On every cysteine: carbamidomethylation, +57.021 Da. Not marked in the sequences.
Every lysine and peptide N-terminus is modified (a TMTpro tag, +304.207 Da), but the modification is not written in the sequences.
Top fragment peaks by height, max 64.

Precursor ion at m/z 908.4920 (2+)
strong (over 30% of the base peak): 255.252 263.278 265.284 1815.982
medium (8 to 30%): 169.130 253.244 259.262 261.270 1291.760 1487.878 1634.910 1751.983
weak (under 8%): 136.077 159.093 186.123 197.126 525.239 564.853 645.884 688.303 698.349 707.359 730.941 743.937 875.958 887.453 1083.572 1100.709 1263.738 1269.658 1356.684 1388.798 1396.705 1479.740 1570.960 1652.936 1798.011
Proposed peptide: YKVEYPVM[Oxidation]Y
Match probability: 75%
Measured neutral mass: 1814.969 Da
Labelled peaks: 136.077 -> Imm-Y | 525.239 -> y4 | 564.853 -> b4++ | 688.303 -> y5 | 1291.760 -> b5 | 1388.798 -> b6 | 1487.878 -> b7 | 1634.910 -> b8 | 1815.982 -> prec

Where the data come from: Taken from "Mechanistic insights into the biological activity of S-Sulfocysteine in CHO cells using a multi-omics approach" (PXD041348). Organism of origin: Cricetulus griseus. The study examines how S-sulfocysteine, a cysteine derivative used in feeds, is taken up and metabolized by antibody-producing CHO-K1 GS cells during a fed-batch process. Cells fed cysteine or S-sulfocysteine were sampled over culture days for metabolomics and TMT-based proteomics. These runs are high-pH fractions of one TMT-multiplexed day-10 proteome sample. Experimental condition: run type: fraction series; strain: CHO-K1 GS; material: cells; extract: tryptic peptides, high pH reversed-phase fraction; fraction: fraction 3. The digestion used trypsin. Acquired on timsTOF Pro.